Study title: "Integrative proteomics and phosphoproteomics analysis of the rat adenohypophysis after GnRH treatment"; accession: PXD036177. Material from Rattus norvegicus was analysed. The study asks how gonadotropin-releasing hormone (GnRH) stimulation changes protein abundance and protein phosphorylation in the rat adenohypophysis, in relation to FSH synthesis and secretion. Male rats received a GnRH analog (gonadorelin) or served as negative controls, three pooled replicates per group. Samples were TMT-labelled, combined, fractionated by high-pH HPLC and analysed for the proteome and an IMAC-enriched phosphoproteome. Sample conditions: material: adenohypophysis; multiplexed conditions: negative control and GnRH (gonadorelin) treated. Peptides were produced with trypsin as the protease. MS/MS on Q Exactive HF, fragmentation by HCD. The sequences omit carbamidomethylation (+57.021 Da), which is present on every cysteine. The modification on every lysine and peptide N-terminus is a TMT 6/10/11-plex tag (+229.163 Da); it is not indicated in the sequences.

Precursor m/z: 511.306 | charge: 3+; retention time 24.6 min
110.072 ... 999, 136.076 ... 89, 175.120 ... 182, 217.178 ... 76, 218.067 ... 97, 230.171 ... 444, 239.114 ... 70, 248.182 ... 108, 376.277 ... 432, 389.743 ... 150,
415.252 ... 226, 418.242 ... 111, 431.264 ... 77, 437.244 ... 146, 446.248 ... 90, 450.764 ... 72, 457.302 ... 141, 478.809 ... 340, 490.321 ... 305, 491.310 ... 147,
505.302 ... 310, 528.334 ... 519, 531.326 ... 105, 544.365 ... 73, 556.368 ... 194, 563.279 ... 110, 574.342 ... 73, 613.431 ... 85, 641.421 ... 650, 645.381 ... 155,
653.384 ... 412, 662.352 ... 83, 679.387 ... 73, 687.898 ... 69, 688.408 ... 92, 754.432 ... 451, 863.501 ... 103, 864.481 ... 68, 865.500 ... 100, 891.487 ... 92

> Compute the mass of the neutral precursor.
Using (m/z − 1.00728) × 3, the mass is 1530.896 Da.

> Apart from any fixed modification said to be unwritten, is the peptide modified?
None to report.

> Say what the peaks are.
110.07 immonium H
136.08 immonium Y
230.17 intact tag
239.11 int. HT
376.28 y1
389.74 b5^2
415.25 b2
431.26 b6-18^2
437.24 y5-18^2
446.25 y5^2
490.32 y2
505.30 prec-18^3
528.33 b3
641.42 b4
653.38 y3
754.43 y4
891.49 y5

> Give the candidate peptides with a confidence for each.
GQLIHTYNK
ID confidence: firm
Probable second peptide in the scan: VGSTAVQVTSAER, charge 3, m/z 511.95; its peaks: y1 175.12, y5 563.28, b4 574.34, b5 645.38, y6 662.35